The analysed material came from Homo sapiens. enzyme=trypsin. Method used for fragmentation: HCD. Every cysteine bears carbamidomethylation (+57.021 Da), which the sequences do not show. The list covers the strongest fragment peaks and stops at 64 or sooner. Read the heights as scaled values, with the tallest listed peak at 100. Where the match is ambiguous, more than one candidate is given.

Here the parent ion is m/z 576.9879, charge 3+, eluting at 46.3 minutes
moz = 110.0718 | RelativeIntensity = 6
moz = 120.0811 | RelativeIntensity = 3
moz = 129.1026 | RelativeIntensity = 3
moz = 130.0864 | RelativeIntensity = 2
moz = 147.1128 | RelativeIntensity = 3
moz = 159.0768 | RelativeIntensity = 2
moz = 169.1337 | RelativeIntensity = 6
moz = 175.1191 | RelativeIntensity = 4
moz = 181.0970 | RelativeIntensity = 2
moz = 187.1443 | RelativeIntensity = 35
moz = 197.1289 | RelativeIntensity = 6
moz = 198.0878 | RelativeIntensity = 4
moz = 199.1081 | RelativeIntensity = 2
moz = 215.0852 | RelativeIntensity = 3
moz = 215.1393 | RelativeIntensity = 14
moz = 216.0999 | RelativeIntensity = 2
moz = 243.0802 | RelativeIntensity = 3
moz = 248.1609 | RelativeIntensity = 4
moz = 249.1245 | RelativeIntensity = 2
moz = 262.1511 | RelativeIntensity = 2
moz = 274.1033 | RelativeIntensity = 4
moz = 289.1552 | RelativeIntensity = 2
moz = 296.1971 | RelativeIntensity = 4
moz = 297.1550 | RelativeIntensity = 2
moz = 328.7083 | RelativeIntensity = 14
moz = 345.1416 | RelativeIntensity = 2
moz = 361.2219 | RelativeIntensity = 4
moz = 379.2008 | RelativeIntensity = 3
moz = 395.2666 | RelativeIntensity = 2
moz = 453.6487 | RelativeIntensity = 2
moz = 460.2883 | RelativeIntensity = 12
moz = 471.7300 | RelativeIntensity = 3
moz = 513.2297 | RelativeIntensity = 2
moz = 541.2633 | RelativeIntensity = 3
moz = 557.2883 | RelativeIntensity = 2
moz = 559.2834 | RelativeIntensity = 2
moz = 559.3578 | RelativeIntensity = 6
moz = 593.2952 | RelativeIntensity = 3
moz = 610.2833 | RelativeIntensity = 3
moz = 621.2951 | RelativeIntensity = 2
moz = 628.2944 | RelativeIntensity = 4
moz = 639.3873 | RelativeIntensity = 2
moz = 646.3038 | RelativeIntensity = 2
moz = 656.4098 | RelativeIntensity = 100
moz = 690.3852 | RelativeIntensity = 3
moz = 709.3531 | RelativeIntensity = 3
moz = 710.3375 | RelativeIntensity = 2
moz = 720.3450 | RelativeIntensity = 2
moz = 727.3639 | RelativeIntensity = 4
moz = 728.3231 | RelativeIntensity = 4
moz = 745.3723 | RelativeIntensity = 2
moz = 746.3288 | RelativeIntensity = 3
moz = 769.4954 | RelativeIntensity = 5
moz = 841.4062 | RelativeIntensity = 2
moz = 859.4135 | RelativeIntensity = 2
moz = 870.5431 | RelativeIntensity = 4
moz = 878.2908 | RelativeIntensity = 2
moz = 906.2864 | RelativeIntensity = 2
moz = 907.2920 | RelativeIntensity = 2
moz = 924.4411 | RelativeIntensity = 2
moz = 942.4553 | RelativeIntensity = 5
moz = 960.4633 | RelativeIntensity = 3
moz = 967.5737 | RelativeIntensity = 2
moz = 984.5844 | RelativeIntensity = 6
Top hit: TLSADASVNTLPVVVSR, probability 99%
Chemical formula: C74H129N21O26
Calculated mass: 1727.9418 Da
Precursor error: +0.1 ppm
Explained intensity: 74%
Fragment ions:
656.4098	y6
187.1443	a2
328.7083	y6 2+
215.1393	b2
460.2883	y4
559.3578	y5
984.5844	y9
197.1289	b2-H2O
769.4954	y7
942.4553	b10-H2O
727.3639	b8-H2O
296.1971	int. PVV
198.0878	int. NT-H2O
628.2944	b7-H2O
175.1191	y1
870.5431	y8
361.2219	y3
274.1033	int. SAD
960.4633	b10
541.2633	b6-H2O
859.4135	b9
216.0999	int. NT
745.3723	b8
841.4062	b9-H2O
262.1511	y2
646.3038	b7
639.3873	y6-NH3
345.1416	int. SADA
159.0768	int. SA
395.2666	int. PVVV